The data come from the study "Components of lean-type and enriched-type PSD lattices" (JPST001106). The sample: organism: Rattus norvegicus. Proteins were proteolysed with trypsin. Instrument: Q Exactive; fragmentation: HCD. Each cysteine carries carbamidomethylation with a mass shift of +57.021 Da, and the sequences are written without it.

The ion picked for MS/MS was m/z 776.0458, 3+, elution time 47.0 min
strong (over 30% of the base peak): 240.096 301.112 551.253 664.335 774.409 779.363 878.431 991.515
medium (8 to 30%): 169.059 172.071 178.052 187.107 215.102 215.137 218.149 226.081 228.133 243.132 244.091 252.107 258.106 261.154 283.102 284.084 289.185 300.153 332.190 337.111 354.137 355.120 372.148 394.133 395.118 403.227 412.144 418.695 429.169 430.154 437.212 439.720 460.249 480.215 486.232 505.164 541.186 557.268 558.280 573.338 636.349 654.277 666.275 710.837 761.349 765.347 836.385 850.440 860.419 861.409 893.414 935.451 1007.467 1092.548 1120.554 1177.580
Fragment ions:
| m/z | ion |
|---|---|
| 1092.548 | y9 |
| 300.153 | b3 +LGE |
| 437.212 | b4 +H |
| 551.253 | b5 +N |
| 664.335 | b6 +I |
| 779.363 | b7 +D |
| 878.431 | b8 +V |
| 439.720 | b8++ |
| 991.515 | b9 +L |
| 1120.554 | b10 +E |
| 1177.580 | b11 +G |
| 761.349 | b7-H2O |
| 860.419 | b8-H2O |
| 861.409 | b8-NH3 |
| 850.440 | a8 |
| 226.081 | int(EGG-H2O) |
| 244.091 | int(EGG) |
| 372.148 | int(GGEQ) |
| 480.215 | int(HNID) |
Best match: LGEHNIDVLEGGEQFIDAEKI
How sure: strong, 90%
PTMs: none | Formula: C102H160N26O36 | Calculated monoisotopic mass: 2325.1489 Da | Intensity explained: 38% | Bonds covered: 10 of 20 | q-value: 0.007 | Order not fixed by the main ion series: L1-E3, E13-I21